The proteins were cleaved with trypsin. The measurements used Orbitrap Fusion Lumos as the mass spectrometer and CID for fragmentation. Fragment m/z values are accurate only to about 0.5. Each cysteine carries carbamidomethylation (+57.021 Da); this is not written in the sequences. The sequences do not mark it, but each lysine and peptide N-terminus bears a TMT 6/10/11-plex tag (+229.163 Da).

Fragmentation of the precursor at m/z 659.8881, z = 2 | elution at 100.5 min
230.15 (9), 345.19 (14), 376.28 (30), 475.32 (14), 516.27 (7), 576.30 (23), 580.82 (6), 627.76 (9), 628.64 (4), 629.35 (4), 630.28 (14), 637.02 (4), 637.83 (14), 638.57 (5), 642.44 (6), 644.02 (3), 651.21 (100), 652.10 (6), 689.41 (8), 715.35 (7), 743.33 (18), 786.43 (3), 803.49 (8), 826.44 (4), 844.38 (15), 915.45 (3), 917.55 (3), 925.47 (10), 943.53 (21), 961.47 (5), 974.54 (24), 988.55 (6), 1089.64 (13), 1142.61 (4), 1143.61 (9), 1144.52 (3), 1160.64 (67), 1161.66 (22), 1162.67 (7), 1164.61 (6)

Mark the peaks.
376.28 → y1+
475.32 → y2+
576.30 → y3+
689.41 → y4+
803.49 → y5+
917.55 → y6+
974.54 → y7+
345.19 → b1+
516.27 → b3+
630.28 → b4+
743.33 → b5+
844.38 → b6+
943.53 → b7+
786.43 → y5-NH3+
826.44 → b6-H2O+
925.47 → b7-H2O+
715.35 → a5+
915.45 → a7+
651.21 → precursor-H2O++

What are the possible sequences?
DGNNLTVK
Probability correct: 99%

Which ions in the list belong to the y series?
y1, y2, y3, y4, y5, y6 and y7.

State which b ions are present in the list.
b1, b3, b4, b5, b6 and b7.

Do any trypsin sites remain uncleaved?
No.

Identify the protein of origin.
Fatty acid-binding protein 5 (Fabp5, P55053), residues 48 to 55.